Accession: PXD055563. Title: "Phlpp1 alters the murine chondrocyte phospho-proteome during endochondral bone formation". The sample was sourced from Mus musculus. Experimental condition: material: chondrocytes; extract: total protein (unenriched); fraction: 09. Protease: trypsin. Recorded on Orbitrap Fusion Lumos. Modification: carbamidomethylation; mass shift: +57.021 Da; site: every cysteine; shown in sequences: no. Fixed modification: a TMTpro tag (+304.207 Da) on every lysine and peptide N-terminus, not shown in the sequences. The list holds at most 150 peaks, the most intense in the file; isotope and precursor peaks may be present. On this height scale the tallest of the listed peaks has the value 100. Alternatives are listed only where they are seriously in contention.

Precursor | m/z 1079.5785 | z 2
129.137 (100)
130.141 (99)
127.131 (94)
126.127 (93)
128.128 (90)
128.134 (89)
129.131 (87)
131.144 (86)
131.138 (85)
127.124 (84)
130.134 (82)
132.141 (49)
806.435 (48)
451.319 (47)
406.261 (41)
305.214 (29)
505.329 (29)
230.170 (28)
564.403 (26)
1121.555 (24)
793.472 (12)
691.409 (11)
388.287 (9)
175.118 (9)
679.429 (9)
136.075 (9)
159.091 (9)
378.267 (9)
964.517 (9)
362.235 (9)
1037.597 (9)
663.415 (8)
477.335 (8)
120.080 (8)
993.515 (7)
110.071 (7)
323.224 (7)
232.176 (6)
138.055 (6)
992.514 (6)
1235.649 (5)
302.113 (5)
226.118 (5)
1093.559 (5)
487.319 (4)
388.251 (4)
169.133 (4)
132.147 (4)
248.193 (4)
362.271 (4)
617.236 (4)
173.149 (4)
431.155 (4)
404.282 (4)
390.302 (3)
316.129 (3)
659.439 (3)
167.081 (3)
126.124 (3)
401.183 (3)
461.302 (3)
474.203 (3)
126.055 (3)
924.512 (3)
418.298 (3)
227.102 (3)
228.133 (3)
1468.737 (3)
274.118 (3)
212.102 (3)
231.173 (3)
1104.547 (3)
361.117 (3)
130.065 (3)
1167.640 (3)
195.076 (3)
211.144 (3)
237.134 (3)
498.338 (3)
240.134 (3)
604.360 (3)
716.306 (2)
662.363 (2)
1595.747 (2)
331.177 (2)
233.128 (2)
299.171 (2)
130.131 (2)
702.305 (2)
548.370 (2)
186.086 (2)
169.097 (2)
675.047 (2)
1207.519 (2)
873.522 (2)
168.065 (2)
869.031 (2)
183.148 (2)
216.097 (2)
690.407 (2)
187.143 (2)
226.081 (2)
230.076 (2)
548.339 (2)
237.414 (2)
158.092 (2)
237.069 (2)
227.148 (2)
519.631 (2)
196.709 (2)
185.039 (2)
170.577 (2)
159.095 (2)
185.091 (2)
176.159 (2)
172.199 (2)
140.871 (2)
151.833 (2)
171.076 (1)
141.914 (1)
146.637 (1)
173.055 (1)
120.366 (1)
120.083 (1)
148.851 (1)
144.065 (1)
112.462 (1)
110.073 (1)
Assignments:
451.32 y1
564.40 y2
679.43 y3
793.47 y4
924.51 y5
1037.60 y6
406.26 b1
505.33 b2
691.41 b3
806.44 b4
992.51 b5
1121.56 b6
487.32 b2-H2O
378.27 a1
477.34 a2
663.42 a3
964.52 a5
1093.56 a6
230.08 internal-ND
274.12 internal-WD-CO
302.11 internal-WD
316.13 internal-WE
361.12 internal-MND
401.18 internal-VWD
431.16 internal-DWE
474.20 internal-LMND
617.24 internal-WDWE
159.09 imm. W
305.21 whole tag
126.12 reporter
126.13 reporter
127.12 reporter
127.13 reporter
128.13 reporter
128.13 reporter
129.13 reporter
129.14 reporter
130.13 reporter
130.13 reporter
130.14 reporter
131.14 reporter
131.14 reporter
132.14 reporter
132.15 reporter
Assignment: TVWDWELMNDIK
Conf.: 99%
Molecular formula: C87[13C]14H154N18[15N]4O27S
Calculated mass: 2157.1426 Da
Mass error: -0.1 ppm
Explained intensity: 83%
Bonds covered: 11 of 11
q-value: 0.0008
Source protein: Endoplasmin (Hsp90b1, P08113)
Taxon: Mus musculus
Neutral mass: 2157.142 Da
Residues the ladder does not order: none